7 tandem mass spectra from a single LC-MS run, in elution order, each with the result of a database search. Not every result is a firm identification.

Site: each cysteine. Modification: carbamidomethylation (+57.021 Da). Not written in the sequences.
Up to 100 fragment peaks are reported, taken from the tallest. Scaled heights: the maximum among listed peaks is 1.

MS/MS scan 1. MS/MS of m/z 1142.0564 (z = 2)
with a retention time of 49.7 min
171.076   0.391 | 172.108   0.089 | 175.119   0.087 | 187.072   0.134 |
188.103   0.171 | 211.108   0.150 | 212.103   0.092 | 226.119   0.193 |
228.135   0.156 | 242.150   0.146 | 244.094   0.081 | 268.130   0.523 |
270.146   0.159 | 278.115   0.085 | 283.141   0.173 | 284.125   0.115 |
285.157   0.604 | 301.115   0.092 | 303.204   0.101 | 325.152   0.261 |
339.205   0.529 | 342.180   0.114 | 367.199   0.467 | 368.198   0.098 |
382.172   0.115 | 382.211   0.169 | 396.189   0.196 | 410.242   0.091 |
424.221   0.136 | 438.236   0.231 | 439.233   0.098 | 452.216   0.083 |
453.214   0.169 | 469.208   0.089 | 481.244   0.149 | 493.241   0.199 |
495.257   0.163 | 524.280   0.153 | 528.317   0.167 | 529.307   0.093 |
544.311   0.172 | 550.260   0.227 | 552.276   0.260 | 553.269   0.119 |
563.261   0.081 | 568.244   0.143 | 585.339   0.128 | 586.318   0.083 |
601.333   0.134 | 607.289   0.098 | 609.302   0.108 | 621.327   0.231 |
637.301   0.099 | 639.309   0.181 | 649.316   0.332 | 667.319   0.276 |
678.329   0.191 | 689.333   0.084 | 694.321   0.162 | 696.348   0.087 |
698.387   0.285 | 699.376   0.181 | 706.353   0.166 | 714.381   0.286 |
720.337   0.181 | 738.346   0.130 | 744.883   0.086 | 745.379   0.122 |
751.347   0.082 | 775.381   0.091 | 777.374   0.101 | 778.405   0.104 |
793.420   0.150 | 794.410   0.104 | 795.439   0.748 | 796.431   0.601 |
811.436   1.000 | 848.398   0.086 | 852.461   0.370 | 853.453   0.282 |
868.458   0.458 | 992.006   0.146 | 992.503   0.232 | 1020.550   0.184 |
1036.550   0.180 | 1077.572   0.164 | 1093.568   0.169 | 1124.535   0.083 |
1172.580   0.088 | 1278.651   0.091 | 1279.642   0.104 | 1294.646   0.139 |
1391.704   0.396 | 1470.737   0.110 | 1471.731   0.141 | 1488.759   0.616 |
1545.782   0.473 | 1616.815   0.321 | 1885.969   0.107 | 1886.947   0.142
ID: GEGGPP[Oxidation]GVAGPP[Oxidation]GGSGPAGPP[Oxidation]GPQGVK (prob. 35%); alternatively GEGGPP[Oxidation]GVAGPPGGSGPAGP[Oxidation]P[Oxidation]GPQGVK (prob. 15%); alternatively GEGGPP[Oxidation]GVAGPPGGSGPAGPP[Oxidation]GP[Oxidation]QGVK (prob. 15%)
Labelled peaks, taking the likeliest candidate: 187.072 -> b2; 212.103 -> internal GGP; 226.119 -> internal AGP; 228.135 -> internal GVA; 244.094 -> b3; 268.130 -> internal GPP[Oxidation]; 270.146 -> internal P[Oxidation]GV; 283.141 -> internal GPQ; 285.157 -> internal QGV; 301.115 -> b4; 303.204 -> y3; 325.152 -> internal GGPP[Oxidation]; 367.199 -> internal PP[Oxidation]GV; 382.211 -> internal PQGV; 396.189 -> internal P[Oxidation]GPQ; 438.236 -> internal PP[Oxidation]GVA; 453.214 -> internal P[Oxidation]GPQG; 469.208 -> internal PP[Oxidation]GGSG; 493.241 -> internal PP[Oxidation]GPQ; 495.257 -> internal PP[Oxidation]GVAG; 528.317 -> y5; 552.276 -> internal P[Oxidation]GPQGV; 568.244 -> b7; 585.339 -> y6; 639.309 -> a8; 667.319 -> b8; 696.348 -> y16^2+; 698.387 -> y7; 720.337 -> b9-H2O; 738.346 -> b9; 744.883 -> y17^2+; 745.379 -> y17^2+ M+1; 778.405 -> y8-NH3; 795.439 -> y8; 852.461 -> y9; 992.006 -> y23^2+; 992.503 -> y23^2+ M+1; 1020.550 -> y11; 1077.572 -> y12; 1278.651 -> y15; 1391.704 -> y16; 1470.737 -> y17-H2O; 1471.731 -> y17-NH3; 1488.759 -> y17; 1545.782 -> y18; 1616.815 -> y19; 1885.969 -> y22

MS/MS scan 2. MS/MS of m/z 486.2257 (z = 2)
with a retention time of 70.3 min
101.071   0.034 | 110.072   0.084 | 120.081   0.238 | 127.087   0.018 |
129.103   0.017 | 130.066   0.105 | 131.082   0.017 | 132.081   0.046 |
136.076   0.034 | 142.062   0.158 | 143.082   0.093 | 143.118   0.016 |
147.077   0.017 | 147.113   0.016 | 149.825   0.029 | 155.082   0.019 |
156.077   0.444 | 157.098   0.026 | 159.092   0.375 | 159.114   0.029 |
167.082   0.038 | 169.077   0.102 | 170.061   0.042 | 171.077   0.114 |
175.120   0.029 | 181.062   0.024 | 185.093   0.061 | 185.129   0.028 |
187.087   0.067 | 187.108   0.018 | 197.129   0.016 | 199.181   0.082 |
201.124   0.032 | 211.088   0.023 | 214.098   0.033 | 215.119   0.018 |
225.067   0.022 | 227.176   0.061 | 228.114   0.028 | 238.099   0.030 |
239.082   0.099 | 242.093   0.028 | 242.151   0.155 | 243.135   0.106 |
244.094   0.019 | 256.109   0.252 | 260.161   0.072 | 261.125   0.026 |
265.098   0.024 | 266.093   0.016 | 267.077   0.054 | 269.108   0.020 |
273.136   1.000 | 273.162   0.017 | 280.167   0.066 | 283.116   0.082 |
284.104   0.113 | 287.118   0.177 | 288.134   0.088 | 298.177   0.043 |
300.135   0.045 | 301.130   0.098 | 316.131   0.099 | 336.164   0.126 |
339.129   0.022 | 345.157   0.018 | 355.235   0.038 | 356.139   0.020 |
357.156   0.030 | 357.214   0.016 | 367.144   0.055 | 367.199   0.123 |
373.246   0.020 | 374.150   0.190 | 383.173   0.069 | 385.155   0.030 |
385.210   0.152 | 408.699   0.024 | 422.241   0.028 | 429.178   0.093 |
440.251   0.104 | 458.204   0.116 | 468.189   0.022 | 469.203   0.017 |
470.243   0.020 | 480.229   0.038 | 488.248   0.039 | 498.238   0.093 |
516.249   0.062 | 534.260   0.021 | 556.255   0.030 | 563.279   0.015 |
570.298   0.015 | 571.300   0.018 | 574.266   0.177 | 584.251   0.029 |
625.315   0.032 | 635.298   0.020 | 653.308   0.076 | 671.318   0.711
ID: NWPSLSMH (prob. 98%)
Labelled peaks: 110.072 -> imm. H; 156.077 -> y1; 157.098 -> internal PS-CO; 159.092 -> imm. W; 167.082 -> internal PS-H2O; 185.093 -> internal PS; 201.124 -> internal SL; 269.108 -> y2-H2O; 273.136 -> a2; 280.167 -> internal PSL-H2O; 283.116 -> b2-H2O; 284.104 -> b2-NH3; 287.118 -> y2; 298.177 -> internal PSL; 301.130 -> b2; 336.164 -> y6^2+; 356.139 -> y3-H2O; 374.150 -> y3; 385.210 -> internal PSLS; 468.189 -> b4-NH3; 516.249 -> internal PSLSM; 556.255 -> y5-H2O; 574.266 -> y5; 653.308 -> y6-H2O; 671.318 -> y6

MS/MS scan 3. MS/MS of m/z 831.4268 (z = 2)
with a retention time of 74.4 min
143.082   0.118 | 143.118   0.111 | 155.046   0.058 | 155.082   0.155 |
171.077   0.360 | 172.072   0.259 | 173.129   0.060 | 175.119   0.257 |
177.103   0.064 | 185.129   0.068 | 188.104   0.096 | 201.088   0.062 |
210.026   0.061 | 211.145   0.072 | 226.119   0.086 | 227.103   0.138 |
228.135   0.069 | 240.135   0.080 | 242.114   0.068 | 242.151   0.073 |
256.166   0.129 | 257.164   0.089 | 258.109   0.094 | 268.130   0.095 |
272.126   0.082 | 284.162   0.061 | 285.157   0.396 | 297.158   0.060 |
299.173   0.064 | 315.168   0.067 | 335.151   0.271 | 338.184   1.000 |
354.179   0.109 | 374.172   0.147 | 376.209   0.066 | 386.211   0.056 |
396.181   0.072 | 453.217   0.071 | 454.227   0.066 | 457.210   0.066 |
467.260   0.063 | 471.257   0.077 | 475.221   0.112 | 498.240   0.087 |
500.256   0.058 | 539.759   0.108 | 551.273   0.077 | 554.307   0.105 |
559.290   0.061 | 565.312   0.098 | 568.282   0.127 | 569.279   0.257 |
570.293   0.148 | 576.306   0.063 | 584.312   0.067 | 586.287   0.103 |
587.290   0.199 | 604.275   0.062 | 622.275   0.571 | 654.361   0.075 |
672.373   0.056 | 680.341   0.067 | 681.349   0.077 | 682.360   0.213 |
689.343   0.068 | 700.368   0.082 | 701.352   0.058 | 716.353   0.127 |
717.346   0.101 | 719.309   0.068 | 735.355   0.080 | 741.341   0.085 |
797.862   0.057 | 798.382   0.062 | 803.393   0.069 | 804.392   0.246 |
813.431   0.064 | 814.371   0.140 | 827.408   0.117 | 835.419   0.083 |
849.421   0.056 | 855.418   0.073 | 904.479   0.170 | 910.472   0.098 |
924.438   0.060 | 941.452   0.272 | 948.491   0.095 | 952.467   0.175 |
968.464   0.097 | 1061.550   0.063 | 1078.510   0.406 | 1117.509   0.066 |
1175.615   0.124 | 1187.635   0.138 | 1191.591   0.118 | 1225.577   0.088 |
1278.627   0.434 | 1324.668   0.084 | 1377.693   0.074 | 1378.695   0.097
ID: GNLVSIHNFNIN[Deamidated]YR (prob. 70%); alternatively GNLVSIHNFN[Deamidated]INYR (prob. 25%)
Labelled peaks, taking the likeliest candidate: 155.046 -> b2-NH3; 172.072 -> b2; 175.119 -> y1; 257.164 -> a3; 268.130 -> b3-NH3; 285.157 -> b3; 338.184 -> y2; 454.227 -> b5-NH3; 471.257 -> b5; 539.759 -> y8^2+; 680.341 -> y5; 827.408 -> y6; 941.452 -> y7; 1078.510 -> y8; 1191.591 -> y9; 1278.627 -> y10; 1324.668 -> b12; 1377.693 -> y11; 1378.695 -> y11 M+1

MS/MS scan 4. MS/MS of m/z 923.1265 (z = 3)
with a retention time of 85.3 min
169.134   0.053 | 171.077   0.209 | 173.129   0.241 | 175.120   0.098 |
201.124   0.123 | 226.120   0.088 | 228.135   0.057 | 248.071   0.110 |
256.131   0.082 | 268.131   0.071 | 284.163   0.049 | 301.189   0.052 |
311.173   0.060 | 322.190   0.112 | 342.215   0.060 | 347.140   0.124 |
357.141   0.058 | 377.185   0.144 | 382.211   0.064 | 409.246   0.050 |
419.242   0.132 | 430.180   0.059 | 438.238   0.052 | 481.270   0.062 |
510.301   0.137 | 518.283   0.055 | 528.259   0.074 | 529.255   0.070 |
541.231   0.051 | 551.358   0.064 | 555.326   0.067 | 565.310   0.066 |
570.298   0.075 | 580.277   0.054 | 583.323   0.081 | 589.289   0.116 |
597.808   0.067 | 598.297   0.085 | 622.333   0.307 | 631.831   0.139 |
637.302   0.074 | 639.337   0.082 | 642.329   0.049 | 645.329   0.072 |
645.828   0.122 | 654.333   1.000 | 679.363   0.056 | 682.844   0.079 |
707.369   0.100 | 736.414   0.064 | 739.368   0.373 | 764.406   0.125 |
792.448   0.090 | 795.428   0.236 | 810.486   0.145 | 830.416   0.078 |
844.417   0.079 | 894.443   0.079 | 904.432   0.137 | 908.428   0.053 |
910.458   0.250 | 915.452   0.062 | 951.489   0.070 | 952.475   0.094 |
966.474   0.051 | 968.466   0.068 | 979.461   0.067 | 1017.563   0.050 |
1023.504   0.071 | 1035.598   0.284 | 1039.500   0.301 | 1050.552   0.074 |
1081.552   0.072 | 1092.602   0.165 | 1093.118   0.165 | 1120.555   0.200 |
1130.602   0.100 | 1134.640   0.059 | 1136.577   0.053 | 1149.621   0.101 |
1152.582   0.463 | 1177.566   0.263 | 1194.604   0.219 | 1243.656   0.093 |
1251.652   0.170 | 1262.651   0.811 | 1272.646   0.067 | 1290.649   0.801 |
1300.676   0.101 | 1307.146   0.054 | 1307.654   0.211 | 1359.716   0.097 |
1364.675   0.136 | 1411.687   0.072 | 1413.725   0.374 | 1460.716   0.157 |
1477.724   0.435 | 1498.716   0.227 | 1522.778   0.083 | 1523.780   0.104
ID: GPP[Oxidation]GRP[Oxidation]GLP[Oxidation]GADGLP[Oxidation]GP[Oxidation]P[Oxidation]GTMLM[Oxidation]LPFR (prob. 45%); alternatively GP[Oxidation]PGRP[Oxidation]GLP[Oxidation]GADGLP[Oxidation]GP[Oxidation]P[Oxidation]GTMLM[Oxidation]LPFR (prob. 15%); alternatively GP[Oxidation]P[Oxidation]GRPGLP[Oxidation]GADGLP[Oxidation]GP[Oxidation]P[Oxidation]GTMLM[Oxidation]LPFR (prob. 10%)
Labelled peaks, taking the likeliest candidate: 175.120 -> y1; 268.131 -> b3; 284.163 -> internal P[Oxidation]GL; 322.190 -> y2; 357.141 -> internal P[Oxidation]GAD; 419.242 -> y3; 580.277 -> b13-H2O^2+; 589.289 -> b13^2+; 597.808 -> y10^2+; 622.333 -> y11-CH4SO^2+; 645.329 -> y11-H2O^2+; 645.828 -> b14^2+; 654.333 -> y11^2+; 679.363 -> y5; 682.844 -> y12^2+; 707.369 -> y13-CH4SO^2+; 736.414 -> a8; 739.368 -> y13^2+; 764.406 -> b8; 792.448 -> y6; 979.461 -> b21-H2O^2+; 1017.563 -> y9-CH4SO; 1081.552 -> y9; 1120.555 -> b12; 1130.602 -> y10-CH4SO; 1177.566 -> b13; 1194.604 -> y10; 1243.656 -> y11-CH4SO; 1262.651 -> a14; 1272.646 -> b14-H2O; 1290.649 -> b14; 1300.676 -> y12-CH4SO; 1307.146 -> y25^2+; 1307.654 -> y11; 1364.675 -> y12; 1413.725 -> y13-CH4SO; 1460.716 -> b16; 1477.724 -> y13

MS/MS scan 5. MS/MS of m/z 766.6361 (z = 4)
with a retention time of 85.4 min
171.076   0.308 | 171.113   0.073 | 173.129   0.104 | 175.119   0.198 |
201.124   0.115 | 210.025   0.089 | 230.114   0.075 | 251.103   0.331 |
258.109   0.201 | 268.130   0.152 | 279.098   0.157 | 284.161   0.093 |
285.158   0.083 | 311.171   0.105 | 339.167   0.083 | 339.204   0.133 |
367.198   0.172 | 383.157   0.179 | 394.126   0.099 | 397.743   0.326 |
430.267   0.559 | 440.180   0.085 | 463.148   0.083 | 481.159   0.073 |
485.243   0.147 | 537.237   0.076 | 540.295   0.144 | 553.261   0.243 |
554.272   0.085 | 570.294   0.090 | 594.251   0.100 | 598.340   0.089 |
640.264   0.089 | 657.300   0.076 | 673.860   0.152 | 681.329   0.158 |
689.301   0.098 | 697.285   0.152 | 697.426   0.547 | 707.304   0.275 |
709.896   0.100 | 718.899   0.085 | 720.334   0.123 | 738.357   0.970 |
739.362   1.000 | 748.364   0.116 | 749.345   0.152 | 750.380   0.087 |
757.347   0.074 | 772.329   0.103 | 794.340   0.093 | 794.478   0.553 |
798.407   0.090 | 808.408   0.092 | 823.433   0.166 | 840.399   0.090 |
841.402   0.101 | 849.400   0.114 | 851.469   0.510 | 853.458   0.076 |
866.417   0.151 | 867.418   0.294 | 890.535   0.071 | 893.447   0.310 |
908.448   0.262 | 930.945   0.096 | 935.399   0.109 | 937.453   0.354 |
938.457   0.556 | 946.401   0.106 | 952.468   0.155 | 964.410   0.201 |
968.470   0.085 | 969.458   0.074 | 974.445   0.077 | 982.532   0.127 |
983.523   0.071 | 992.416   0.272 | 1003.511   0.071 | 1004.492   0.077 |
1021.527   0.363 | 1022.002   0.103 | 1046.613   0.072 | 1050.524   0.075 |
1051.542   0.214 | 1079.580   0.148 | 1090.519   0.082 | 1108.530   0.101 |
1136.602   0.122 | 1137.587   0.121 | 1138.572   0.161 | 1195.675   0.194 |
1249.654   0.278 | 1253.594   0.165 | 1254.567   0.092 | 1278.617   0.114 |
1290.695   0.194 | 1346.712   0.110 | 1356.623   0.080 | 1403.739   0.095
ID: GIP[Oxidation]GPVGEQGLP[Oxidation]GSP[Oxidation]GPDGPP[Oxidation]GPMGPPGLP[Oxidation]GLK (prob. 35%)
Labelled peaks: 171.113 -> b2; 258.109 -> internal P[Oxidation]GS; 268.130 -> internal P[Oxidation]GP; 284.161 -> b3; 311.171 -> internal GPVG; 367.198 -> internal P[Oxidation]GPV; 383.157 -> internal P[Oxidation]GPD; 397.743 -> y8^2+; 430.267 -> y4; 440.180 -> internal P[Oxidation]GPDG; 540.295 -> y11^2+; 553.261 -> internal P[Oxidation]GPVGE; 673.860 -> y14^2+; 697.426 -> y7; 794.478 -> y8; 808.408 -> y17^2+; 893.447 -> y19^2+; 908.448 -> b10; 982.532 -> y10; 1003.511 -> b11-H2O; 1004.492 -> b11-NH3; 1021.527 -> b11; 1022.002 -> y22^2+; 1079.580 -> y11; 1136.602 -> y12; 1249.654 -> y13; 1278.617 -> b14; 1346.712 -> y14; 1403.739 -> y15

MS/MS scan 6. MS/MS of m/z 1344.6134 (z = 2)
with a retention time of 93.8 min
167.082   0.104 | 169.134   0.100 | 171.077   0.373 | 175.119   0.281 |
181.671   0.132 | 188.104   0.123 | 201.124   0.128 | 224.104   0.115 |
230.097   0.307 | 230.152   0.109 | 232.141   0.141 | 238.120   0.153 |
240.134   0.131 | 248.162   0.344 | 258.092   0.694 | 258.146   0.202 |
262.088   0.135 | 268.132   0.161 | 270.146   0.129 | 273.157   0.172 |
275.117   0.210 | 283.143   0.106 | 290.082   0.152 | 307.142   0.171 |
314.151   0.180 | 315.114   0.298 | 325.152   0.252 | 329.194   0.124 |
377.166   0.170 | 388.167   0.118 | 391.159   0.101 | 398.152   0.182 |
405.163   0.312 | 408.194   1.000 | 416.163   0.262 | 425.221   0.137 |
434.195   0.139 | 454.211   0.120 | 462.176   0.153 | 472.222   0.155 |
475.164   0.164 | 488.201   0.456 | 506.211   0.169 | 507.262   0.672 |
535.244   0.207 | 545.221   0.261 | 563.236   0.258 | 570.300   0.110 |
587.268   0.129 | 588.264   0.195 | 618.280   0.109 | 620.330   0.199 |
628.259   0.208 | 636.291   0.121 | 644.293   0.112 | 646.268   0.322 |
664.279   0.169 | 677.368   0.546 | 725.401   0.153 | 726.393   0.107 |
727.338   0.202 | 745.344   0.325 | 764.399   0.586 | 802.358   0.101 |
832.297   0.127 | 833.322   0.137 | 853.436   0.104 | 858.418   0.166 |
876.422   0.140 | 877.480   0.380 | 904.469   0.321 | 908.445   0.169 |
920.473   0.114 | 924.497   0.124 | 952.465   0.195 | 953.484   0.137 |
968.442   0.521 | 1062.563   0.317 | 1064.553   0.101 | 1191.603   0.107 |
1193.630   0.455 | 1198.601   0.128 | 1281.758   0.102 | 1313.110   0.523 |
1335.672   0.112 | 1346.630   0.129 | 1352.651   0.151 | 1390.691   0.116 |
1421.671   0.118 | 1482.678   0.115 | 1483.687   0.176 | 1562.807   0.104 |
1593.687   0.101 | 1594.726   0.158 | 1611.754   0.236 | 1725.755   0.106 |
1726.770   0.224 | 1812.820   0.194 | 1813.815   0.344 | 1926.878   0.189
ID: TGPCFTVISN[Deamidated]QMCQ[Deamidated]GQLSGIVCTK (prob. 70%); alternatively TGPCFTVISNQ[Deamidated]MCQ[Deamidated]GQLSGIVCTK (prob. 25%)
Labelled peaks, taking the likeliest candidate: 230.152 -> y2-H2O; 238.120 -> b3-H2O; 240.134 -> internal LSG-H2O; 248.162 -> y2; 258.146 -> internal LSG; 315.114 -> internal GPC; 388.167 -> a4; 398.152 -> b4-H2O; 405.163 -> internal PCF; 408.194 -> y3; 416.163 -> b4; 475.164 -> internal CQ[Deamidated]GQ; 506.211 -> internal PCFT; 507.262 -> y4; 545.221 -> b5-H2O; 563.236 -> b5; 646.268 -> b6-H2O; 664.279 -> b6; 677.368 -> y6; 745.344 -> b7-H2O; 764.399 -> y7; 858.418 -> b8-H2O; 876.422 -> b8; 877.480 -> y8; 1062.563 -> y10; 1191.603 -> y11; 1482.678 -> y13; 1483.687 -> y13 M+1; 1725.755 -> y15; 1812.820 -> y16; 1813.815 -> y16 M+1

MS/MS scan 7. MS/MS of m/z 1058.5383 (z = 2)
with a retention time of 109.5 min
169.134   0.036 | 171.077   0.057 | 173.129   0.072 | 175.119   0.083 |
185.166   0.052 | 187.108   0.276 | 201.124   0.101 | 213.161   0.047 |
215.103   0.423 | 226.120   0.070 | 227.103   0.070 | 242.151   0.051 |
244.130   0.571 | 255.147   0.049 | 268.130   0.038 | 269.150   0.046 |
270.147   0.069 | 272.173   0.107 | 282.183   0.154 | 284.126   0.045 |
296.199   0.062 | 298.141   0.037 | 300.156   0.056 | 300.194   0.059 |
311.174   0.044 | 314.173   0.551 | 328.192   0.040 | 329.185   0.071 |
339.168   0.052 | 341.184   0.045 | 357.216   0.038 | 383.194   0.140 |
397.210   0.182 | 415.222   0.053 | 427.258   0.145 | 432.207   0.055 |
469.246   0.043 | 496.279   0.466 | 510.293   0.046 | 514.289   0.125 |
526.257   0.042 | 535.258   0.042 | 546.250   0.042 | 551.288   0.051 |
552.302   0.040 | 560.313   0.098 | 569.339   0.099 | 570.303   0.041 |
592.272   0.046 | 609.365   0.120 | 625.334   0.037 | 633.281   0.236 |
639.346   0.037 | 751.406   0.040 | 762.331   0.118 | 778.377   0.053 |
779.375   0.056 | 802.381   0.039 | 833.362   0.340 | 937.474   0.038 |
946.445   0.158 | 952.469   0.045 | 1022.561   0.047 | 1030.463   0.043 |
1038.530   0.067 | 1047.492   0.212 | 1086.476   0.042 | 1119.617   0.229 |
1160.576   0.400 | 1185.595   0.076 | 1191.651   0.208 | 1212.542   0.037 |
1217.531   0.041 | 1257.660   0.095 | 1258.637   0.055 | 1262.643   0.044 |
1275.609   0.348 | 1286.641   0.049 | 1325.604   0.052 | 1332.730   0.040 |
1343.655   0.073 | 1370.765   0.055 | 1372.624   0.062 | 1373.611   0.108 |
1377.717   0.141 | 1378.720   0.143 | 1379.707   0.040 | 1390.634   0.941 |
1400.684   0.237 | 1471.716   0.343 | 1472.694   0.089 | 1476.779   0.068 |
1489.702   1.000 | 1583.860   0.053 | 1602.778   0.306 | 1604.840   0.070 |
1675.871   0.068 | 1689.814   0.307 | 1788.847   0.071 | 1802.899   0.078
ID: DVVLSIVN[Deamidated]DLTIAESNCPR (prob. 99%)
Labelled peaks: 173.129 -> internal LS-CO; 175.119 -> y1; 185.166 -> internal VL-CO; 187.108 -> a2; 201.124 -> internal LS; 213.161 -> internal VL; 215.103 -> b2; 255.147 -> y2-NH3; 272.173 -> y2; 282.183 -> internal VLS-H2O; 300.194 -> internal VLS; 314.173 -> b3; 415.222 -> internal SIVN[Deamidated]; 427.258 -> b4; 432.207 -> y3; 496.279 -> b5-H2O; 514.289 -> b5; 546.250 -> y4; 609.365 -> b6-H2O; 633.281 -> y5; 762.331 -> y6; 833.362 -> y7; 946.445 -> y8; 1030.463 -> y9-NH3; 1047.492 -> y9; 1160.576 -> y10; 1275.609 -> y11; 1372.624 -> y12-H2O; 1373.611 -> y12-NH3; 1390.634 -> y12; 1489.702 -> y13; 1602.778 -> y14; 1689.814 -> y15; 1802.899 -> y16

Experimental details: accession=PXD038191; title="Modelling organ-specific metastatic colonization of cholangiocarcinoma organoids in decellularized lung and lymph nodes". This sample is of Homo sapiens origin. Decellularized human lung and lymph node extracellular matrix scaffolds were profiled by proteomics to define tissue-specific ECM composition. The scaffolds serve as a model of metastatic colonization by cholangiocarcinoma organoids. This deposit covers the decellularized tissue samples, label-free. Recorded for this sample: material: decellularized lung tissue. The enzyme used for digestion was trypsin. Precursors were fragmented using HCD; instrument: Orbitrap Fusion Lumos.